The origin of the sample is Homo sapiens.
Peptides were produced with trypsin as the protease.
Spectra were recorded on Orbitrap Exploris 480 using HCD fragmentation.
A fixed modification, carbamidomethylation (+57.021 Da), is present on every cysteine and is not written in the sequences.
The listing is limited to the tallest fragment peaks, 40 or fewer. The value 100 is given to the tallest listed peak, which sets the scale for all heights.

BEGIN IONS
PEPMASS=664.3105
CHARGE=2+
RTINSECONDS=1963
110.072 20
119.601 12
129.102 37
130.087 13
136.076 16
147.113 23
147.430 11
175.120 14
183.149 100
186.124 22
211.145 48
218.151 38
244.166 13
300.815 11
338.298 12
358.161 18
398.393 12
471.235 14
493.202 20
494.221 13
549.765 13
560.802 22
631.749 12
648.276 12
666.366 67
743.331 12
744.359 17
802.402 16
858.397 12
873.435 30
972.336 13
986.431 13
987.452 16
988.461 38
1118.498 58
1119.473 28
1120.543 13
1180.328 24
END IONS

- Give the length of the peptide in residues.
  11 residues.

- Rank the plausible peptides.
  PIMENHICDAK
Conf.: 99%

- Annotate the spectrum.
  147.11 is y1; 218.15 is y2; 493.20 is y4; 986.43 is y8; 211.15 is b2; 471.24 is b4; 129.10 is y1-H2O; 130.09 is y1-NH3; 183.15 is a2; 110.07 is imm. H

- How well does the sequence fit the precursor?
  theoretical_mz=664.3103; error=+0.3 ppm.

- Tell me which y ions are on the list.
  y1, y2, y4 and y8.

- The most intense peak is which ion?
  Identity of m/z 183.149: a2 - the first 2 residues (PI), charge 1+, minus CO.